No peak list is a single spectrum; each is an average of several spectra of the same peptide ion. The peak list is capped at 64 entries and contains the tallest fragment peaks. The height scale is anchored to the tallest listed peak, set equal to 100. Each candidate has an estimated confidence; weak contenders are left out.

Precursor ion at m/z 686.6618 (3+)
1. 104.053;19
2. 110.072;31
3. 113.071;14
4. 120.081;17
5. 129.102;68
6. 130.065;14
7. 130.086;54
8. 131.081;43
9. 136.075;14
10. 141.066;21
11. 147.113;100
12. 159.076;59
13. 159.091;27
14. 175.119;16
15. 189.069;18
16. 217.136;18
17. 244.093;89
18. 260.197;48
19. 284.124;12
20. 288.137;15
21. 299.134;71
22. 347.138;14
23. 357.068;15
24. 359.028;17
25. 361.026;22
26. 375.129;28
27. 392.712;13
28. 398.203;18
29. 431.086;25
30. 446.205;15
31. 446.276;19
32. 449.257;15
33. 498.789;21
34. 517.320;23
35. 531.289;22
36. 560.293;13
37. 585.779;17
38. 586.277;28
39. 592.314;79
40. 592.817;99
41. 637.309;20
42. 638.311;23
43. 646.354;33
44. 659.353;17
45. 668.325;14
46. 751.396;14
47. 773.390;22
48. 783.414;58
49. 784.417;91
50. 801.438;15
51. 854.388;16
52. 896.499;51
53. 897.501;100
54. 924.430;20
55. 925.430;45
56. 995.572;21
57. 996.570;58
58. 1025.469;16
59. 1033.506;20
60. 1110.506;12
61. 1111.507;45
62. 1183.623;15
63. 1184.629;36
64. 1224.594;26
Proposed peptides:
* SAN(deam)GELHLMAPYNQADAVR 90%
Molecular formula: C87H136N26O30S; Matched intensity: 15%
Fragment annotation:
1. 104.053;19 (Imm-M)
2. 110.072;31 (Imm-H)
3. 113.071;14 (unknown)
4. 120.081;17 (unknown)
5. 129.102;68 (unknown)
6. 130.065;14 (unknown)
7. 130.086;54 (unknown)
8. 131.081;43 (a(2))
9. 136.075;14 (Imm-Y)
10. 141.066;21 (b(2)-H2O)
11. 147.113;100 (unknown)
12. 159.076;59 (b(2))
13. 159.091;27 (unknown)
14. 175.119;16 (y(1))
15. 189.069;18 (unknown)
16. 217.136;18 (unknown)
17. 244.093;89 (unknown)
18. 260.197;48 (unknown)
19. 284.124;12 (unknown)
20. 288.137;15 (unknown)
21. 299.134;71 (unknown)
22. 347.138;14 (unknown)
23. 357.068;15 (unknown)
24. 359.028;17 (unknown)
25. 361.026;22 (unknown)
26. 375.129;28 (unknown)
27. 392.712;13 (unknown)
28. 398.203;18 (unknown)
29. 431.086;25 (unknown)
30. 446.205;15 (unknown)
31. 446.276;19 (unknown)
32. 449.257;15 (unknown)
33. 498.789;21 (unknown)
34. 517.320;23 (unknown)
35. 531.289;22 (y(5))
36. 560.293;13 (unknown)
37. 585.779;17 (unknown)
38. 586.277;28 (unknown)
39. 592.314;79 (unknown)
40. 592.817;99 (unknown)
41. 637.309;20 (unknown)
42. 638.311;23 (unknown)
43. 646.354;33 (unknown)
44. 659.353;17 (y(6))
45. 668.325;14 (unknown)
46. 751.396;14 (unknown)
47. 773.390;22 (y(7))
48. 783.414;58 (unknown)
49. 784.417;91 (unknown)
50. 801.438;15 (unknown)
51. 854.388;16 (unknown)
52. 896.499;51 (unknown)
53. 897.501;100 (unknown)
54. 924.430;20 (unknown)
55. 925.430;45 (unknown)
56. 995.572;21 (unknown)
57. 996.570;58 (unknown)
58. 1025.469;16 (b(10))
59. 1033.506;20 (y(9))
60. 1110.506;12 (unknown)
61. 1111.507;45 (unknown)
62. 1183.623;15 (unknown)
63. 1184.629;36 (unknown)
64. 1224.594;26 (unknown)

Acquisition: This one is from Escherichia coli. The experiment used HCD for fragmentation.